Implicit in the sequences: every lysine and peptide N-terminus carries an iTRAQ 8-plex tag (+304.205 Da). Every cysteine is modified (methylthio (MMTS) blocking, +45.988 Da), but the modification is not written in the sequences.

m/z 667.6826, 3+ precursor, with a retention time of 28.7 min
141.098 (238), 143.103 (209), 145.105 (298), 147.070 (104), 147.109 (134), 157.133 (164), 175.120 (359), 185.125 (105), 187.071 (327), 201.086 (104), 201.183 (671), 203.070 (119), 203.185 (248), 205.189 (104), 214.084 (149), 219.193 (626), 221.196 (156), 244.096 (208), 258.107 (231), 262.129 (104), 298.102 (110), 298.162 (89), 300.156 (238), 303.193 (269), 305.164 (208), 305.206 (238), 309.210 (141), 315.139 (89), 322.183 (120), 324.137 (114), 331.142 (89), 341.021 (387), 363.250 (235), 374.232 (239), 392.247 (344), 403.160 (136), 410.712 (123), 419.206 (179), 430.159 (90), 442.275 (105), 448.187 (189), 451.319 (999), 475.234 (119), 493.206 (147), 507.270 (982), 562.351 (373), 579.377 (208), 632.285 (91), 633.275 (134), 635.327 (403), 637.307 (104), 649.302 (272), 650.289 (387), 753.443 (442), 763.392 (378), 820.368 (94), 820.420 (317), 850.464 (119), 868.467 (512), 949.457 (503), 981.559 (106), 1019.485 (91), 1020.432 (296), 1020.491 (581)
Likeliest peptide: SDQQGEALDSSQK
Confidence: secure
Not ruled out: -
PTMs: only the fixed ones
Monoisotopic mass: 2000.0272 Da
Backbone bonds with an ion: 11 of 12
Protein match: Leucine-rich repeat flightless-interacting protein 1 (LRRFIP1, Q32MZ4)
Protein positions: 555-567
Neutral mass: 2000.026 Da
Fragment matches:
141.098 238 none
143.103 209 none
145.105 298 none
147.070 104 none
147.109 134 none
157.133 164 none
175.120 359 none
185.125 105 none
187.071 327 none
201.086 104 none
201.183 671 none
203.070 119 none
203.185 248 none
205.189 104 none
214.084 149 none
219.193 626 none
221.196 156 none
244.096 208 none
258.107 231 int GEA
262.129 104 none
298.102 110 none
298.162 89 none
300.156 238 int ALD
303.193 269 none
305.164 208 none
305.206 238 none
309.210 141 none
315.139 89 none
322.183 120 none
324.137 114 none
331.142 89 none
341.021 387 none
363.250 235 none
374.232 239 none
392.247 344 b1+
403.160 136 none
410.712 123 none
419.206 179 none
430.159 90 none
442.275 105 none
448.187 189 none
451.319 999 y1+
475.234 119 none
493.206 147 none
507.270 982 b2+
562.351 373 y2-NH3+
579.377 208 y2+
632.285 91 none
633.275 134 none
635.327 403 b3+
637.307 104 none
649.302 272 none
650.289 387 none
753.443 442 y4+
763.392 378 b4+
820.368 94 none
820.420 317 b5+
850.464 119 y5-H2O+
868.467 512 y5+
949.457 503 b6+
981.559 106 y6+
1019.485 91 none
1020.432 296 none
1020.491 581 b7+

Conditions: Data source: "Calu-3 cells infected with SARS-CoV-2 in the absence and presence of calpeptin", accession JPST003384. The biological source of the sample is Homo sapiens. The sample: strain: Calu-3; material: cells. The peptides come from proteins digested with trypsin. Mass spectrometer: TripleTOF 5600.